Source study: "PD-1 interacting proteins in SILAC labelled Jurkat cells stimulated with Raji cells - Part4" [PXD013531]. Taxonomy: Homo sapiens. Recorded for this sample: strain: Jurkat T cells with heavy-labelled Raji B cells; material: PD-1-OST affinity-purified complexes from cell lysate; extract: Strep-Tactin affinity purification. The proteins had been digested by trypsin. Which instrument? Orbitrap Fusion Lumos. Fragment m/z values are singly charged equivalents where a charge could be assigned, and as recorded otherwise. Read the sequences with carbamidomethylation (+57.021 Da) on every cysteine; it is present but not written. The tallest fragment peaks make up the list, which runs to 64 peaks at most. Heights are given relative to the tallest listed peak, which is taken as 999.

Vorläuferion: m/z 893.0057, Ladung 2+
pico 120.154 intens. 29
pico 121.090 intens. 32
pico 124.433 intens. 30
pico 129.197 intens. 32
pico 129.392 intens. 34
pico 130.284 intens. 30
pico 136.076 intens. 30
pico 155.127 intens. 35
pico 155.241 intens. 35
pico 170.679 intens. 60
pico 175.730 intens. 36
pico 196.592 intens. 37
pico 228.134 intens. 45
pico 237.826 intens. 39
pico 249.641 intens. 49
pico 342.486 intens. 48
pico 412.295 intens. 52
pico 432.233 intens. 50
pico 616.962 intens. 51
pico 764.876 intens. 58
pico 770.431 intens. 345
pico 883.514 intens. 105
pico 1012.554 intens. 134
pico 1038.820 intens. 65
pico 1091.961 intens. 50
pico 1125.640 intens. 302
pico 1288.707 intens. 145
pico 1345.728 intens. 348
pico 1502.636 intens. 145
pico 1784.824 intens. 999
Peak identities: y1 (155.13), y3 (432.23), y6 (770.43), y7 (883.51), y8 (1012.55), y9 (1125.64), y10 (1288.71), y11 (1345.73), int. IN (228.13), immonium Y (136.08)
Sequence: VGLGLGYLELPQINYK[Label:13C(6)15N(2)] (secure, 99%)
Modifications: a heavy SILAC label on K16
Molecular formula: C78[13C]6H133N17[15N]2O23
Theoretical neutral mass: 1783.9964 Da
Mass error: +0.3 ppm
Cleavages seen: 8 of 15
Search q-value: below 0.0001
Protein match: Protein flightless-1 homolog (FLII, Q13045)